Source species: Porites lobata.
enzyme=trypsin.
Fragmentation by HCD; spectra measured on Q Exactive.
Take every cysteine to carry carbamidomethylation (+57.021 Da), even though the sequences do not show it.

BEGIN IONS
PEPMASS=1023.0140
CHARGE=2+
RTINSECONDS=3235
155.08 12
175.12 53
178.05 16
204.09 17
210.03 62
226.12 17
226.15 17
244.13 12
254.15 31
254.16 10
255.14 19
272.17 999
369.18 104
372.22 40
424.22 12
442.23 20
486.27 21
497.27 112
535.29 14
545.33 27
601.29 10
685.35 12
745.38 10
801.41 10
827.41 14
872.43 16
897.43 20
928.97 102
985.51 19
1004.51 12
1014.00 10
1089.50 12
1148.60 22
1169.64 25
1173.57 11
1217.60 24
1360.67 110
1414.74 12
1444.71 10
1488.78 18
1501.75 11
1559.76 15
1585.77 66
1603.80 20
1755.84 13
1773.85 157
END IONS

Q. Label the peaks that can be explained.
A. {"internal PG": 155.08, "y1": 175.12, "internal KP": 226.15, "internal DK": 244.13, "internal PGV": 254.15, "y2-H2O": 254.16, "y2-NH3": 255.14, "y2": 272.17, "internal PGVD": 369.18, "b5-H2O": 424.22, "b5": 442.23, "y4": 486.27, "internal PGVDK": 497.27, "y5": 601.29, "b7": 685.35, "y7": 801.41, "b9": 897.43, "y17++": 928.97, "y10": 1148.60, "y12": 1360.67, "y13": 1488.78, "b15": 1559.76, "y14-H2O": 1585.77, "y14": 1603.80, "b17-H2O": 1755.84, "b17": 1773.85}

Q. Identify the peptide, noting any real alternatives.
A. TSPGVDKPDYLATVDVDPR
Match probability: 0.99

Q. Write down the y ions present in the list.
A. y1, y2, y4, y5, y7, y10, y12, y13, y14 and y17.

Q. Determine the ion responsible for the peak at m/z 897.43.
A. m/z 897.43 represents b9, namely the first 9 residues (TSPGVDKPD), charge 1+.

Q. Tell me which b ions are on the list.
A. b5, b7, b9, b15 and b17.